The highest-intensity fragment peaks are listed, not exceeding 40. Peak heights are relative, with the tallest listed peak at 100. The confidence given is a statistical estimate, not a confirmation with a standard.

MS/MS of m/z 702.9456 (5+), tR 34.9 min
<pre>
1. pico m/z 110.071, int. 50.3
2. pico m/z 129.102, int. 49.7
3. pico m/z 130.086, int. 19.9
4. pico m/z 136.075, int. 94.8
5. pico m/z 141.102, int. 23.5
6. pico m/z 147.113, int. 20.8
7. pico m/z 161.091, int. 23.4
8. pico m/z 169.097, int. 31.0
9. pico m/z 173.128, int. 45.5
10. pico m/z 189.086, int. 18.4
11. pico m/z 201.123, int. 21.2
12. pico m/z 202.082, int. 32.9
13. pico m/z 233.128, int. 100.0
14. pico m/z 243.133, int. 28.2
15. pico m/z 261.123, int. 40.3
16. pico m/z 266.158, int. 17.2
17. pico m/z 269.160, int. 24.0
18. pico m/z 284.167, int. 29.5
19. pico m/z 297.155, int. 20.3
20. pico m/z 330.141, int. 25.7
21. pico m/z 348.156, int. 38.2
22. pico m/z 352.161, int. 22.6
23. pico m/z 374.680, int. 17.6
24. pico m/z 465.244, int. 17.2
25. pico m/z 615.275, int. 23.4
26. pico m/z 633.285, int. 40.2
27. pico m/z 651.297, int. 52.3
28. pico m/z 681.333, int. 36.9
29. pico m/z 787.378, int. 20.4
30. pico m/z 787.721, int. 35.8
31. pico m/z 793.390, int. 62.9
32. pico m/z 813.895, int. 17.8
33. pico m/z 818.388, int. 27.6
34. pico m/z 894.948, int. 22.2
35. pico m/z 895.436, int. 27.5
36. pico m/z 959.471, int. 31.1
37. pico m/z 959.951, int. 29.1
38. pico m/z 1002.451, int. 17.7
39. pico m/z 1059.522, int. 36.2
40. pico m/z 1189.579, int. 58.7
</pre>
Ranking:
1. TSLEGYPAGGSLPYSIQTAEKQ[+0.9840]NWLHSYFHK	low
2. TSLEGYPAGGSLPYSIQ[+0.9840]TAEKQNWLHSYFHK	very low
3. TSLEGYPAGGSLPYSIQTAEKQN[+0.9840]WLHSYFHK	very low
The site of the modification is ambiguous.
Protein's organism: Homo sapiens
Identified fragments for the leading candidate: 147.11 -> y1, 681.33 -> y5, 818.39 -> y6, 895.44 -> y14(2+), 959.47 -> y15(2+), 1059.52 -> y17(2+), 1189.58 -> y19(2+), 793.39 -> y19(3+), 189.09 -> b2, 651.30 -> b6, 129.10 -> y1-H2O, 130.09 -> y1-NH3, 266.16 -> y2-H2O, 633.29 -> b6-H2O, 1002.45 -> b11-H2O, 161.09 -> a2, 141.10 -> internal PA-CO, 169.10 -> internal PA, 173.13 -> internal SL-CO, 201.12 -> internal SL, 202.08 -> internal GGS, 233.13 -> internal YP-CO, 243.13 -> internal LE, 261.12 -> internal YP, 330.14 -> internal PYS-H2O, 348.16 -> internal PYS, 110.07 -> imm. H, 136.08 -> imm. Y

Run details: Material from Homo sapiens was analysed. Proteins were cut into peptides with trypsin. Setup: Q Exactive, HCD.